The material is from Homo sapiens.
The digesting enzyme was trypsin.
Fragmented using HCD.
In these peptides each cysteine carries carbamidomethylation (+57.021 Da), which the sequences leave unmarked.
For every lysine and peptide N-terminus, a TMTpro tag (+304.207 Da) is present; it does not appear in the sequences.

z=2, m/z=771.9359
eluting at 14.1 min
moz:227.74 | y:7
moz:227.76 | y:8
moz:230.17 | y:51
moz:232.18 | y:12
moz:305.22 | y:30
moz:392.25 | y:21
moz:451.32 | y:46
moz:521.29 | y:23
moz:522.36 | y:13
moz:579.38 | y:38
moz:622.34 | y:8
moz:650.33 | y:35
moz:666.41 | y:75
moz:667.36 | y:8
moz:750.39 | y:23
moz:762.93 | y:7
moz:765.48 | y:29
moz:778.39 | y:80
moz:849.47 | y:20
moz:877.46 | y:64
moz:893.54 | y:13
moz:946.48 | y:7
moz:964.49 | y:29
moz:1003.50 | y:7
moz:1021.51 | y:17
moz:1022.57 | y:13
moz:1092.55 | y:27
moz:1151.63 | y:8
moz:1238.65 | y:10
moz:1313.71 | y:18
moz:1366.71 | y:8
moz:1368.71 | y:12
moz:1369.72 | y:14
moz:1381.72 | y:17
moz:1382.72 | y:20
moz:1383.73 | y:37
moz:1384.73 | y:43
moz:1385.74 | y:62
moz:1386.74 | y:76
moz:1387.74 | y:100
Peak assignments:
ion	m/z
cleaved tag	305.22
b1	392.25
y1	451.32
b2	521.29
y2	522.36
y3	579.38
a3	622.34
b3	650.33
y4	666.41
a4	750.39
precursor-H2O^2	762.93
y5	765.48
b4	778.39
a5	849.47
b5	877.46
y6	893.54
b6-H2O	946.48
b6	964.49
b7-H2O	1003.50
b7	1021.51
y7	1022.57
b8	1092.55
y8	1151.63
Rank 1: SEEQVSGAK (confidence 99%)
Elemental formula: C53[13C]14H113N13[15N]4O23; Calculated mass: 1541.8546 Da; Precursor mass error: +1.7 ppm; Share of listed intensity explained: 56%; Bonds covered: 8 of 8; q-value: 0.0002; Protein: 2-hydroxyacyl-CoA lyase 1 (HACL1, Q9UJ83)